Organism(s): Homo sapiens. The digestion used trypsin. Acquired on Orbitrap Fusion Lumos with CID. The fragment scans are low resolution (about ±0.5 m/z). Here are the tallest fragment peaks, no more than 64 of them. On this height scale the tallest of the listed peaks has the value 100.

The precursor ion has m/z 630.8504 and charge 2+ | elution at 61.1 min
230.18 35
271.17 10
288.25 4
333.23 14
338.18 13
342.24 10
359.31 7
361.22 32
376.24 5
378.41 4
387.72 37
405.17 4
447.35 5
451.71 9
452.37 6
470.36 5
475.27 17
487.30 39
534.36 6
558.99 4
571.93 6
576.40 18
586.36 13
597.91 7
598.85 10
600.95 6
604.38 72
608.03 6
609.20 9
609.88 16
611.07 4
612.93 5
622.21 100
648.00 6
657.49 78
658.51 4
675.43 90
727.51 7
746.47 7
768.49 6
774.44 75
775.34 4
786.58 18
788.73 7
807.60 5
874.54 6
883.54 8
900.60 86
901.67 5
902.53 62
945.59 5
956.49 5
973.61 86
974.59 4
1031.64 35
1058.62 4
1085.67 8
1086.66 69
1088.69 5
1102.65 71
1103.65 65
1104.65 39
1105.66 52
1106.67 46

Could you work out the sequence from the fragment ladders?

The precursor has m/z 630.8504 and charge 2+, which gives a neutral mass of 1259.686 Da.

y ions: C-terminus first, starting mass water plus a proton (19.018):
y2 288.25: +269.23 = a gap consistent with L/I + R
y3 359.31: +71.06 = A
y4 487.30: +127.99 = Q
y6 657.49: +170.19 = a gap consistent with A + V, or G + L/I
y7 786.58: +129.09 = E
y8 900.60: +114.02 = N
MH+ exceeds the last y ion by 360.09, corresponding to M with the terminal +229.16

b series read N-terminus first; origin at a proton (1.007):
b1 361.22: +360.21 = M with the terminal +229.16
b2 475.27: +114.05 = N
b3 604.38: +129.11 = E
b4 675.43: +71.05 = A
b5 774.44: +99.01 = V
b6 902.53: +128.09 = Q
b7 973.61: +71.08 = A
b8 1086.66: +113.05 = L/I
The last b ion falls 156.02 short of MH+ minus water, which corresponds to R

The assignment is [TMT6plex]-MNEAVQALR, and calculation gives its mass as 1259.686 Da. The mass differences alone cannot distinguish L from I.

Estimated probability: 99%
Ion assignments:
| m/z | ion |
|---|---|
| 288.25 | y2 |
| 359.31 | y3 |
| 487.30 | y4 |
| 657.49 | y6 |
| 786.58 | y7 |
| 900.60 | y8 |
| 361.22 | b1 |
| 475.27 | b2 |
| 604.38 | b3 |
| 675.43 | b4 |
| 774.44 | b5 |
| 902.53 | b6 |
| 973.61 | b7 |
| 1086.66 | b8 |
| 271.17 | y2-NH3 |
| 342.24 | y3-NH3 |
| 470.36 | y4-NH3 |
| 768.49 | y7-H2O |
| 883.54 | y8-NH3 |
| 956.49 | b7-NH3 |
| 333.23 | a1 |
| 447.35 | a2 |
| 576.40 | a3 |
| 746.47 | a5 |
| 874.54 | a6 |
| 945.59 | a7 |
| 1058.62 | a8 |
| 586.36 | b3-H2O or y5 |
| 622.21 | precursor-H2O++ |
| 775.34 | b5 M+1 |
| 901.67 | y8 M+1 |
| 974.59 | b7 M+1 |